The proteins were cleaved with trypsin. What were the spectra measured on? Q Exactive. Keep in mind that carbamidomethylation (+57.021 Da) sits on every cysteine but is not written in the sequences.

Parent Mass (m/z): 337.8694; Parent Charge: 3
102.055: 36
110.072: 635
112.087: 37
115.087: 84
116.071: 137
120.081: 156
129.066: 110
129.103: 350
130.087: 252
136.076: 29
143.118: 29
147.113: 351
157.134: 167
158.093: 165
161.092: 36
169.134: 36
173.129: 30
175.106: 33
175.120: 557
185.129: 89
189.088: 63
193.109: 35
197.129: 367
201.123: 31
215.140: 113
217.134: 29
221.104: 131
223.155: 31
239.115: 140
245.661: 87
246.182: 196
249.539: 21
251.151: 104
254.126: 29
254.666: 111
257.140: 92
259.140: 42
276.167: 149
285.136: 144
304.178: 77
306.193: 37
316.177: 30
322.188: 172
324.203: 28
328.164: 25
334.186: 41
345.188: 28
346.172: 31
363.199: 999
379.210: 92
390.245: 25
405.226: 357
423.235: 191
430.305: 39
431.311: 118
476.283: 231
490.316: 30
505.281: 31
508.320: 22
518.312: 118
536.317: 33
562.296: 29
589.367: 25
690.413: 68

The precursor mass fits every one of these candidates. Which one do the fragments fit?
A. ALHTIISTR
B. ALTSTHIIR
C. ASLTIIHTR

Option A. The b and y ions that match come to 10 for A, 2 for B and 2 for C.

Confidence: 0.99
Assigned peaks: {"immonium H": 110.07, "immonium R-17": 112.09, "a2": 157.13, "y1-17": 158.09, "internal ST-28": 161.09, "internal IS-28": 173.13, "y1": 175.12, "b2": 185.13, "internal ST": 189.09, "internal TI-18": 197.13, "internal IS": 201.12, "internal TI": 215.14, "internal HT-18": 221.10, "internal LH-28": 223.16, "internal HT": 239.12, "internal LH": 251.15, "y2-17": 259.14, "y2": 276.17, "b3-18": 304.18, "b3": 322.19, "y3-18": 345.19, "y3-17": 346.17, "y3": 363.20, "b4-18": 405.23, "b4": 423.24, "y4": 476.28, "b5-18": 518.31, "b5": 536.32, "y5": 589.37, "y6": 690.41}